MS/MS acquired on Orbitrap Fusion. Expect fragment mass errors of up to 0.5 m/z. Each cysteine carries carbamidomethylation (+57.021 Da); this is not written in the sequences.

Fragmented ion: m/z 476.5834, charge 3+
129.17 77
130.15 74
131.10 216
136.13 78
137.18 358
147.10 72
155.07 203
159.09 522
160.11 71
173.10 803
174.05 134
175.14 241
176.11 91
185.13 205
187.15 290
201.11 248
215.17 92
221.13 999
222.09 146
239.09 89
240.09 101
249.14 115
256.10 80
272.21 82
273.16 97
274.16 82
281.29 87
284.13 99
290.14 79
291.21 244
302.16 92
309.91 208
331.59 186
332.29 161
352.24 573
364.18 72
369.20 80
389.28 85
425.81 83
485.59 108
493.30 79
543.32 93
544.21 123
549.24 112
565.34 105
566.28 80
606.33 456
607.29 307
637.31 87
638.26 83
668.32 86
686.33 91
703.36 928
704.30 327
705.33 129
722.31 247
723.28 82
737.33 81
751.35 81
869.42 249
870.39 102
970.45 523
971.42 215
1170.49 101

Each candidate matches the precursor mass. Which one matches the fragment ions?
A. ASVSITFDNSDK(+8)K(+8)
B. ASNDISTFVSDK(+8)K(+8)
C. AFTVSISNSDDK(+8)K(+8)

A, peptide ASVSITFDNSDK(+8)K(+8). Matched b and y fragment ions: 11 for A, 6 for B and 4 for C.

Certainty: confident, 99%
Fragment annotation: 131.10 = a2, 137.18 = y1-H2O, 155.07 = y1, 159.09 = b2, 173.10 = b4++, 240.09 = b3-H2O, 273.16 = y2-H2O, 291.21 = y2, 485.59 = y8++, 493.30 = y4, 607.29 = y5, 637.31 = b12++, 722.31 = y6, 723.28 = y6 iso1, 869.42 = y7, 870.39 = y7 iso1, 970.45 = y8, 971.42 = y8 iso1, 1170.49 = y10